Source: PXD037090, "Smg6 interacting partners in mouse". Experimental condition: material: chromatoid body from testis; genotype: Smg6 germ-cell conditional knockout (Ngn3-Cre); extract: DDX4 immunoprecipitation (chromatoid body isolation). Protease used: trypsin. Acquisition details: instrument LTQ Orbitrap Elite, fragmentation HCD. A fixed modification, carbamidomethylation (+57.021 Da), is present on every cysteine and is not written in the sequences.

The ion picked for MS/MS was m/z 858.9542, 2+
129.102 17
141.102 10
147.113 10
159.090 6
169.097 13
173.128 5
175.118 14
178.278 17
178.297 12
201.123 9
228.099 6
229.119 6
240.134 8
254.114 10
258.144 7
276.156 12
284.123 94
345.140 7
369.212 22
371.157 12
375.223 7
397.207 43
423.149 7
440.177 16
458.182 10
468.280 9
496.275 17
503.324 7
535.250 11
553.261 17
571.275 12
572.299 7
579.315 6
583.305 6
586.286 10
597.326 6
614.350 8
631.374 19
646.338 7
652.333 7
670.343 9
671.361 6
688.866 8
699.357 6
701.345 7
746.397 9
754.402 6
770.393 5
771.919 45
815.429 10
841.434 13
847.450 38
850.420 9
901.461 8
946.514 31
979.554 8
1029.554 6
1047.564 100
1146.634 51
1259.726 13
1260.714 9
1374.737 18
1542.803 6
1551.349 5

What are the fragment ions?
y1-H2O (129.102); PA-CO internal (141.102); y1 (147.113); PA internal (169.097); VT-CO internal (173.128); VT internal (201.123); DL internal (229.119); b3-H2O (254.114); y2-H2O (258.144); y2 (276.156); PAD internal (284.123); TDQ internal (345.140); SPAD internal (371.157); y3 (375.223); PADL internal (397.207); b5-H2O (440.177); b5 (458.182); PADLV internal (496.275); y4 (503.324); b6-H2O (553.261); b6 (571.275); PADLVT internal (597.326); y5-NH3 (614.350); y5 (631.374); b7-H2O (652.333); b7 (670.343); y6 (746.397); y14++ (771.919); y15++ (815.429); y7 (847.450); y8 (946.514); y9-H2O (1029.554); y9 (1047.564); y10 (1146.634); y11 (1259.726); y12 (1374.737)

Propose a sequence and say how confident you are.
SSPADLVTVTDQKVEK
Assignment confidence: 99%